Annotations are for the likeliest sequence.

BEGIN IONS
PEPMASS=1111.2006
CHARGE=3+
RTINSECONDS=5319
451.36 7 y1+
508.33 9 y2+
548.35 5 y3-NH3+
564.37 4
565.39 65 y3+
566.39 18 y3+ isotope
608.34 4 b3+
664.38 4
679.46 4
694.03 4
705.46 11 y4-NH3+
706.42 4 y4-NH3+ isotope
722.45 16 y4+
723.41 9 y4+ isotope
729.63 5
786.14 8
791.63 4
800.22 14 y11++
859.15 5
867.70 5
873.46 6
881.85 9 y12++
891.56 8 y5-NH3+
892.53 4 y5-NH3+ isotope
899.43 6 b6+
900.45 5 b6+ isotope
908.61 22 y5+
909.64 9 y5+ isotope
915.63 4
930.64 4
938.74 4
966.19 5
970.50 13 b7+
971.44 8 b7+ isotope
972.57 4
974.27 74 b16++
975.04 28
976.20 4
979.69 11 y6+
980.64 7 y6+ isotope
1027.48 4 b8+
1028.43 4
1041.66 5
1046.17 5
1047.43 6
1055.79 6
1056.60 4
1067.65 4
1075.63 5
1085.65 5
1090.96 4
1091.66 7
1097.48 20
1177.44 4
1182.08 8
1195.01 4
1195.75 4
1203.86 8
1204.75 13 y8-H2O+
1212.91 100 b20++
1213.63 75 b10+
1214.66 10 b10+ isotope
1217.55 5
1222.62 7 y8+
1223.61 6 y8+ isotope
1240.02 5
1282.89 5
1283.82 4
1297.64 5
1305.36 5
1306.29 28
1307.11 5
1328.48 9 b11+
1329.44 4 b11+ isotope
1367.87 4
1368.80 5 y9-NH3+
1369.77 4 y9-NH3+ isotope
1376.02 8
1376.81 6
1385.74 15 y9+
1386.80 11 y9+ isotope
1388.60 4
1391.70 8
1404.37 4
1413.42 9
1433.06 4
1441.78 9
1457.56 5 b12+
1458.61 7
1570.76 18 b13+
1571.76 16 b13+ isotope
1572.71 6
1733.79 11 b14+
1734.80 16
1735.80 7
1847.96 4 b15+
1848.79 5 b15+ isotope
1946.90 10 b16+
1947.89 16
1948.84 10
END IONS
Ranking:
  [+304.2071]-GMDSGFAGGEDEIYNVYDQAWR[+0.9840]GGK[+304.2071]	90%
Modifications: a TMTpro tag on the N-terminus, citrullination on R22 and a TMTpro tag on K25 | Calculated mass: 3330.5749 Da | Precursor mass error: +1.5 ppm | Explained intensity: 64% | Backbone bonds with an ion: 18 of 24 | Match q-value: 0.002 | Protein's organism: Homo sapiens | Order taken from the database: G1-D3, S4-F6, G9-E10, D18-Q19

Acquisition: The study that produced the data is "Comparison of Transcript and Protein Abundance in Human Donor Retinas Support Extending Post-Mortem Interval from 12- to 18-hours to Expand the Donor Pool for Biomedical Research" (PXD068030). Organism of origin: Homo sapiens. Experimental condition: material: retina (macular punch inferior to fovea); mixed in multiplex: post-mortem interval 12 h and 18 h, 7 donors; fraction: high pH fraction 24% acetonitrile. Protease for the digest: trypsin. Spectra were recorded on Orbitrap Eclipse using CID fragmentation. Fragment tolerance: 0.5 m/z.